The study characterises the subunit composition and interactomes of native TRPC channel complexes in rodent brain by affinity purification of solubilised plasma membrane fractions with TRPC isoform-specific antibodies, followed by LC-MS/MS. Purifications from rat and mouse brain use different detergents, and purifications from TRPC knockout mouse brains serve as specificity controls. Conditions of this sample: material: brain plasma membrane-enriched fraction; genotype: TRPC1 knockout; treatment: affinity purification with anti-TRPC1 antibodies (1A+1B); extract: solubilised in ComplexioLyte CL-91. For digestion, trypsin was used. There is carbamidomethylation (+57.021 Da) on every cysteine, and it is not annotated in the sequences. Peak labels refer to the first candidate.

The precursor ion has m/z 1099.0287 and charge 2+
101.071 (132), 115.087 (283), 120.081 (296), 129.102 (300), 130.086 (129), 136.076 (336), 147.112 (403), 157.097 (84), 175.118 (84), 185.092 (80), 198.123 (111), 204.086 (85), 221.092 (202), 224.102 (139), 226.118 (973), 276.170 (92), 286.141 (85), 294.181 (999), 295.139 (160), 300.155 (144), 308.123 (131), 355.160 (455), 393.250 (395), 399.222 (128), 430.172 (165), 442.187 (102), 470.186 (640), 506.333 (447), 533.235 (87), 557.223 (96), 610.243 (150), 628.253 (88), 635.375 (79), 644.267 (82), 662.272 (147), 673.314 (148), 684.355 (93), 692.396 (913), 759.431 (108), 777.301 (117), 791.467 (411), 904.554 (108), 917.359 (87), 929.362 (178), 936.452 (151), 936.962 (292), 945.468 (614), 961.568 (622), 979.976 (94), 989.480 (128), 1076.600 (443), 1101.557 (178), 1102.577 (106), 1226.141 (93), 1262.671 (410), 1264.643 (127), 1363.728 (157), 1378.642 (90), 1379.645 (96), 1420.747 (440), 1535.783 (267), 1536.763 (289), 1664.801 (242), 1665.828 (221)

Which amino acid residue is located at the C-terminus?
K = lysine.

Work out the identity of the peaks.
147.112 [y1], 294.181 [y2], 393.250 [y3], 506.333 [y4], 635.375 [y5], 692.396 [y6], 791.467 [y7], 904.554 [y8], 961.568 [y9], 1076.600 [y10], 1262.671 [y11], 1363.728 [y12], 1420.747 [y13], 1535.783 [y14], 1664.801 [y15], 945.468 [y17^2+], 221.092 [b2], 308.123 [b3], 533.235 [b5], 662.272 [b6], 777.301 [b7], 129.102 [y1-18], 130.086 [y1-17], 276.170 [y2-18], 936.452 [y17-18^2+], 936.962 [y17-17^2+], 979.976 [y18-18^2+], 644.267 [b6-18], 917.359 [b9-18], 157.097 [internal-VG], 185.092 [internal-SP], 198.123 [internal-PQ-28], 226.118 [internal-PQ], 286.141 [internal-N[Deamidated]GL], 300.155 [internal-GEL], 355.160 [internal-PQE], 399.222 [internal-LVGE], 442.187 [internal-SPQE], 470.186 [internal-PQED], 628.253 [internal-PQEDGT], 101.071 [imm(Q)], 120.081 [imm(F)], 136.076 [imm(Y)], 1536.763 [y14 isotope], 1665.828 [y15 isotope]

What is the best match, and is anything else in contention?
YGSPQEDGTWN[Deamidated]GLVGELVFK
Confidence: very strong
Other contenders: none

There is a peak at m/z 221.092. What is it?
The identity of the m/z 221.092 peak is b2: the first 2 residues (YG), charge 1+.